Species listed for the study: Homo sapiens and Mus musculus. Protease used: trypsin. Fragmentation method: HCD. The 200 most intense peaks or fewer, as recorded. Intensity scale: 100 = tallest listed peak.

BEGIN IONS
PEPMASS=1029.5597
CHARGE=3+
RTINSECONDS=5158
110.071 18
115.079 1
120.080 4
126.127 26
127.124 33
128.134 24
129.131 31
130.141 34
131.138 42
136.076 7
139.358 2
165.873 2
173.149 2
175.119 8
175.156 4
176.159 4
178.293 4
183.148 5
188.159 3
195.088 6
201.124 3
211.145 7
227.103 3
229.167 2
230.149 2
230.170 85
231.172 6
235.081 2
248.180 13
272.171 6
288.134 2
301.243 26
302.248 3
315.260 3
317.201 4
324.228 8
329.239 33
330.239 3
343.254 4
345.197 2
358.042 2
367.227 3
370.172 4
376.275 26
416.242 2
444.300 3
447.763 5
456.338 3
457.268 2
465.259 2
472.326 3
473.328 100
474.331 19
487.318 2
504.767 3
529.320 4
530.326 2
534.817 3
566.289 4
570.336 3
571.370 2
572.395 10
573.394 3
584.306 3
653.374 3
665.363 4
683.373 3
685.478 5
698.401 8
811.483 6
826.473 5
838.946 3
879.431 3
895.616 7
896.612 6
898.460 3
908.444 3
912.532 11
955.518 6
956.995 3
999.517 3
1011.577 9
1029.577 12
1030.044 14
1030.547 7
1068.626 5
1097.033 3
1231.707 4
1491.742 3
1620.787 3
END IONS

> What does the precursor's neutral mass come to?
Using (m/z − 1.00728) × 3, the mass is 3085.657 Da.

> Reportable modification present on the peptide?
Yes. Modification entry: a TMT 6/10/11-plex tag on the N-terminus and a TMT 6/10/11-plex tag on K24.

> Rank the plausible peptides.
{"[TMT6plex]-VPGSQLTVGYMEEHGFTEPILVPK[TMT6plex]": "99%"}

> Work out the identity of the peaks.
110.071 immonium H
120.080 immonium F
126.127 reporter ion
127.124 reporter ion
128.134 reporter ion
129.131 reporter ion
130.141 reporter ion
131.138 reporter ion
136.076 immonium Y
183.148 internal-PI-CO
195.088 internal-HG
201.124 internal-TV
211.145 internal-PI
227.103 internal-EP
230.170 cleaved tag
231.172 cleaved tag iso1
301.243 a1
302.248 a1 iso1
324.228 internal-PIL
329.239 b1
330.239 b1 iso1
370.172 internal-PGSQ
376.275 y1
473.328 y2
474.331 y2 iso1
570.336 b4
572.395 y3
573.394 y3 iso1
584.306 internal-PGSQLT
685.478 y4
698.401 b5
811.483 b6
879.431 b14++
895.616 y6
896.612 y6 iso1
912.532 b7
1068.626 b9
1491.742 b12
1620.787 b13

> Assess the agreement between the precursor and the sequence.
The error is +0.3 ppm, given a calculated m/z of 1029.5594.

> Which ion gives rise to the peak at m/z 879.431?
m/z 879.431, ion b14++, the first 14 residues (VPGSQLTVGYMEEH), charge 2+.

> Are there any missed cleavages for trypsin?
No missed sites.

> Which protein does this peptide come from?
Lysine-specific demethylase PHF2 (Phf2, Q9WTU0, Mus musculus), residues 108 to 131.